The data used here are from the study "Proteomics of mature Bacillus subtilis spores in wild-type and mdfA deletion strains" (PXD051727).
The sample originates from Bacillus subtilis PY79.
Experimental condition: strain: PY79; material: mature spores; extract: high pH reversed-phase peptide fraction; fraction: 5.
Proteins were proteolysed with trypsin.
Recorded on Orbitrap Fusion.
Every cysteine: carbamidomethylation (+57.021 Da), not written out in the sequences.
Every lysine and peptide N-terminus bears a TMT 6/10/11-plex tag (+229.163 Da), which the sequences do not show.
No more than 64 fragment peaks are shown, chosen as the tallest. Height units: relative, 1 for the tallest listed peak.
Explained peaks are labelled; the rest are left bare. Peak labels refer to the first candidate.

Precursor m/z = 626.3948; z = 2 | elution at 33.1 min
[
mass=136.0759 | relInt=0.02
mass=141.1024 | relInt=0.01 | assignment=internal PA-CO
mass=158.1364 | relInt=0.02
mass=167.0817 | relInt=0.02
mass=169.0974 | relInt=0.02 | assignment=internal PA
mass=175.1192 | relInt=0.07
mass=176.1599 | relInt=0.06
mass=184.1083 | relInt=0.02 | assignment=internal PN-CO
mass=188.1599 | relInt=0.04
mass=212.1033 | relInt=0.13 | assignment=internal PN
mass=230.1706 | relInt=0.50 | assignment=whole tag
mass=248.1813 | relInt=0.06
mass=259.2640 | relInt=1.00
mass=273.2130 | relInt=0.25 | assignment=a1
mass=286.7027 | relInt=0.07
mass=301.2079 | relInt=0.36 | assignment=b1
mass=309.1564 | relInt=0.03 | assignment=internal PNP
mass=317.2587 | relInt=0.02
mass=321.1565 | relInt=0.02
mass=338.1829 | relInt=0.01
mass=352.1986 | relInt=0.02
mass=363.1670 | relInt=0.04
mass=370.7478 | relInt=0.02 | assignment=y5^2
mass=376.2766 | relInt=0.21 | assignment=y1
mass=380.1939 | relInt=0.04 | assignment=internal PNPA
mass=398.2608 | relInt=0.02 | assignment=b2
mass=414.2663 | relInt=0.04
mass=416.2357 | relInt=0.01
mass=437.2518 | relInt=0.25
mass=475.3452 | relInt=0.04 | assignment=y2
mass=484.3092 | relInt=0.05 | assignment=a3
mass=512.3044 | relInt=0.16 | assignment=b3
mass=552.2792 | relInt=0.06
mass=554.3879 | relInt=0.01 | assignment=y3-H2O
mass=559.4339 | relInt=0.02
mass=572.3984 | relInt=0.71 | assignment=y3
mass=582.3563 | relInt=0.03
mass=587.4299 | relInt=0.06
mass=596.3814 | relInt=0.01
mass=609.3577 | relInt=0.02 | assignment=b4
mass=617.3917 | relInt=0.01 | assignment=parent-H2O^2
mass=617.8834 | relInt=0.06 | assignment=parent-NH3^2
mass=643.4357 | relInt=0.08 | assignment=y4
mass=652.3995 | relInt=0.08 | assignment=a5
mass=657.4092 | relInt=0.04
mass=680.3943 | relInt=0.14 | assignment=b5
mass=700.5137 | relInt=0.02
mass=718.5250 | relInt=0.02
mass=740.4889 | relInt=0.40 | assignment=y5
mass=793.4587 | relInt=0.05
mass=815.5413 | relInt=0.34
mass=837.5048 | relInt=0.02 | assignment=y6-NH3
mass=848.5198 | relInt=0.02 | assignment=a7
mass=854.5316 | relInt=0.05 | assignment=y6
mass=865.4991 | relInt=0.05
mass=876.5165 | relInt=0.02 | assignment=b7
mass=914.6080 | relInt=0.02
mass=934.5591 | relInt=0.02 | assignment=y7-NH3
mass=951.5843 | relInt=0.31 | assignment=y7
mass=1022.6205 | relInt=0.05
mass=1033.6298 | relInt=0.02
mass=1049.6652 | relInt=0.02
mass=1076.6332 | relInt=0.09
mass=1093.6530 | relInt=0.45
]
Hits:
  APNPAPVK, 99%
Elemental formula: C52[13C]8H100N12[15N]2O14
Precursor mass error: -0.2 ppm
Matched intensity: 55%
Bonds covered: 7 of 7
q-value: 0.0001
Protein: 4-hydroxy-tetrahydrodipicolinate synthase (dapA, Q04796)
Protein positions: 248-255
Protein's organism: Bacillus subtilis
Measured neutral mass: 1250.775 Da
Stretches of unproven order: none